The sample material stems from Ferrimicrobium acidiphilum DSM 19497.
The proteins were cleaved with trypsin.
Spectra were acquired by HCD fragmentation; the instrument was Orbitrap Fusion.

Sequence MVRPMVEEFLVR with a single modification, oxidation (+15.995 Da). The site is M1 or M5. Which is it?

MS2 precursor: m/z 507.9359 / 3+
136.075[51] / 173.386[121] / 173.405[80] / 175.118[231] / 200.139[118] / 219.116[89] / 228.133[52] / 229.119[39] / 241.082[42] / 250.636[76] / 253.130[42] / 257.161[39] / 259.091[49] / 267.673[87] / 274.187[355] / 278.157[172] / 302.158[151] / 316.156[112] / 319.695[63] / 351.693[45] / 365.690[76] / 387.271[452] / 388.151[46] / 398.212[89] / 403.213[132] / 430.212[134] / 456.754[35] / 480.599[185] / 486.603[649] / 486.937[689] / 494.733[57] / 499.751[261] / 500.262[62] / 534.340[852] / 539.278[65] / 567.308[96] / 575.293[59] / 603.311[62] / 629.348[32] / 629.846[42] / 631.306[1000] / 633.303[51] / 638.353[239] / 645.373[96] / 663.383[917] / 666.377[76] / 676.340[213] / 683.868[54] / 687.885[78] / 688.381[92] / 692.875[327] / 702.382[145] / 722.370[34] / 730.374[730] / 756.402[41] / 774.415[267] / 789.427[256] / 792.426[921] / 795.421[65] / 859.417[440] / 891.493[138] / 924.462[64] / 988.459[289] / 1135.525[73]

The fragment evidence, b3 at 403.213, y10 2+ at 638.353 and y11 2+ at 687.885, agrees with M1 but not with M5. Site: M1. Peptide: M(+15.99)VRPMVEEFLVR.

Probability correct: 0.99
Ions assigned: b5 (631.306), y6 (792.426), y5 (663.383), y4 (534.340), b6 (730.374), p-CH4SO 3+ iso1 (486.937), p-CH4SO 3+ (486.603), y3 (387.271), b7 (859.417), y2 (274.187), b8 (988.459), y6-H2O (774.415), y10 2+ (638.353), y1 (175.118), a6 (702.382), y7 (891.493), b7 2+ (430.212), b3 (403.213), b5 2+ (316.156), y5-H2O (645.373), b5-CH4SO (567.308), y11 2+ iso1 (688.381), a2 (219.116), y4 2+ (267.673), y11 2+ (687.885), b4 2+ (250.636), b6-CH4SO (666.377), b6 2+ (365.690), b9 (1135.525), b7-CH4SO (795.421), b8-CH4SO (924.462), b4 (500.262), a5 (603.311), b8 2+ (494.733), internal EE (259.091), internal EE-H2O (241.082), y10-H2O 2+ iso1 (629.846), internal VE (229.119), y2-NH3 (257.161), y10-H2O 2+ (629.348)